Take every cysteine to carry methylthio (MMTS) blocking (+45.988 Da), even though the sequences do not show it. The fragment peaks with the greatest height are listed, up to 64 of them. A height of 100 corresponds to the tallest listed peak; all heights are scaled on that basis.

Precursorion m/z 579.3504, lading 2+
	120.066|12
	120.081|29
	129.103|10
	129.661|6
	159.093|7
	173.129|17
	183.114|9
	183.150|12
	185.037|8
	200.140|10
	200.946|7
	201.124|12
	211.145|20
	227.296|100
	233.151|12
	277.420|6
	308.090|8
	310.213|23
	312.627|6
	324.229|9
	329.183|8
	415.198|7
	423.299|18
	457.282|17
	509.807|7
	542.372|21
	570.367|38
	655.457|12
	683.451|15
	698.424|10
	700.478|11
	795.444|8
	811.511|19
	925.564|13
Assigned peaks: y1 +T = 120.066 | y2 +I = 233.151 | b2 +IP = 211.145 | b3 +L = 324.229 | b4 +V = 423.299 | b5 +F = 570.367 | b6 +L = 683.451 | b7 +Q = 811.511 | y3-18 = 329.183 | a2 = 183.150 | a5 = 542.372 | a6 = 655.457 | int. PLV = 310.213 | int. PLVF = 457.282 | int. PLVFLQ = 698.424 | imm F = 120.081
Peptide: IPLVFLQNIT (99%)
Modifications: none | Calculated mass: 1156.6856 Da | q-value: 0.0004 | Precursor neutral mass: 1156.686 Da | Cleavage: one end was not made by the enzyme

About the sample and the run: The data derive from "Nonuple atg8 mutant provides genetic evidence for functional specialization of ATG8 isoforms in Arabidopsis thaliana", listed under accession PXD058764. The sample was obtained from Arabidopsis thaliana. Proteins were subjected to digestion with trypsin. Instrument and fragmentation method: Orbitrap Exploris 480, HCD.